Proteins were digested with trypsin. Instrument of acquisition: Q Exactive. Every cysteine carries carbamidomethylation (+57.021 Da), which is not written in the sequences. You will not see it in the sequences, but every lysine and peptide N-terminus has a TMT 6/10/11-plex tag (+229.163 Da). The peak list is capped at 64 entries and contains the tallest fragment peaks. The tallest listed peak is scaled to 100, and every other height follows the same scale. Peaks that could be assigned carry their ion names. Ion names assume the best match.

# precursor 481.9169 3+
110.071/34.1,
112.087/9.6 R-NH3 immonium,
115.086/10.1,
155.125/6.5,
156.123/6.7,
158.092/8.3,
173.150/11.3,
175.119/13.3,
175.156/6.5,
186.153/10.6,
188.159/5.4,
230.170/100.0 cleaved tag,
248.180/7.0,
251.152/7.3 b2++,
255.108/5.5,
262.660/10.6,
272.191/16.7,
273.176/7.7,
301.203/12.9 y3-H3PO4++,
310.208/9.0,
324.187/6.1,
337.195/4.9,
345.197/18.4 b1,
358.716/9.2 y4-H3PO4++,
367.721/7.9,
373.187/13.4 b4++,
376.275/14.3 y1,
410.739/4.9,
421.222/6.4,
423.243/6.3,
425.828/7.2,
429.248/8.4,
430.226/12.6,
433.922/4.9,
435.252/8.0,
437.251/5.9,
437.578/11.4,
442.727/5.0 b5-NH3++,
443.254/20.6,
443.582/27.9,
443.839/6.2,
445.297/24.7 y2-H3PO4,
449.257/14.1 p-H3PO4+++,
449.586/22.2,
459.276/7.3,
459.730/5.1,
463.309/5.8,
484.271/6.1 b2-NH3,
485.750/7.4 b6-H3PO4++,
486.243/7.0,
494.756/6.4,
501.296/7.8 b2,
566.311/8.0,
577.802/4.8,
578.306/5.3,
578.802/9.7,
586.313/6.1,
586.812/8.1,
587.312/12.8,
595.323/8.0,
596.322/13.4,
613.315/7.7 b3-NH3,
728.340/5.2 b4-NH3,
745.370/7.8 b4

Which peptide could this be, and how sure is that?
DREDRS(+79.97)K (confidence 95%); or DREDKS(+79.97)R (confidence 5%)

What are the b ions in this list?
b1, b2 and b4.